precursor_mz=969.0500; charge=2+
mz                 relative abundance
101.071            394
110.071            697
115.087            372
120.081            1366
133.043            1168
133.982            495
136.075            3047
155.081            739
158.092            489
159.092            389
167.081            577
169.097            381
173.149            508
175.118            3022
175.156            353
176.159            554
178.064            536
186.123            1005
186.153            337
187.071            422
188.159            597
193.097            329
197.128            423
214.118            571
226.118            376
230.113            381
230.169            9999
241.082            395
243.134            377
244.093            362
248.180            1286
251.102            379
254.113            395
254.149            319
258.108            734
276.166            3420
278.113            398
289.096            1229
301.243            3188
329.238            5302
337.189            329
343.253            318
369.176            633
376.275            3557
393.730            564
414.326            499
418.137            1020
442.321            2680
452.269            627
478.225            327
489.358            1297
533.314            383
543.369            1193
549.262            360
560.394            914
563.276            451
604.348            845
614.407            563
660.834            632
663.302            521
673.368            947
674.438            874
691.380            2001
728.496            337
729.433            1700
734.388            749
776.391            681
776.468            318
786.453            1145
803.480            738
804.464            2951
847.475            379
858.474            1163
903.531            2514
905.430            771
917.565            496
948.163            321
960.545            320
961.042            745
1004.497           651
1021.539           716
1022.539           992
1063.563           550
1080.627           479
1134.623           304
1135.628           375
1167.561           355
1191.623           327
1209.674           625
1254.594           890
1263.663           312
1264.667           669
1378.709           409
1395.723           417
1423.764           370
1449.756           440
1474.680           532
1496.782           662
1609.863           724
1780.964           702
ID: (+229.16)-VITADEYLENALK(+229.16)
Confidence in the match: 99%
Modifications: a TMT 6/10/11-plex tag on the N-terminus and a TMT 6/10/11-plex tag on K13 | Calculated mass: 1936.0923 Da | Matched intensity: 42% | Precursor neutral mass: 1936.085 Da
Annotated peaks: 136.075 [imm(Y)] | 230.169 [intact tag] | 301.243 [a1] | 329.238 [b1] | 376.275 [y1] | 414.326 [a2] | 442.321 [b2] | 489.358 [y2] | 543.369 [b3] | 560.394 [y3] | 614.407 [b4] | 674.438 [y4] | 729.433 [b5] | 786.453 [y5-NH3] | 803.480 [y5] | 858.474 [b6] | 960.545 [precursor-NH3++] | 1021.539 [b7] | 1134.623 [b8] | 1135.628 [b8 isotope] | 1263.663 [b9]

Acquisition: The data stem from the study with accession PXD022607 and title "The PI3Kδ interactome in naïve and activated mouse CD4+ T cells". The sample material stems from Mus musculus. Recorded for this sample: material: CD4+ T cell blasts; extract: streptavidin affinity purification; mixed: p110δ-AviTag vs control pull-down, unstimulated vs TCR-stimulated. For digestion, trypsin was used. For these measurements the instrument was Q Exactive Plus and fragmentation was done by HCD.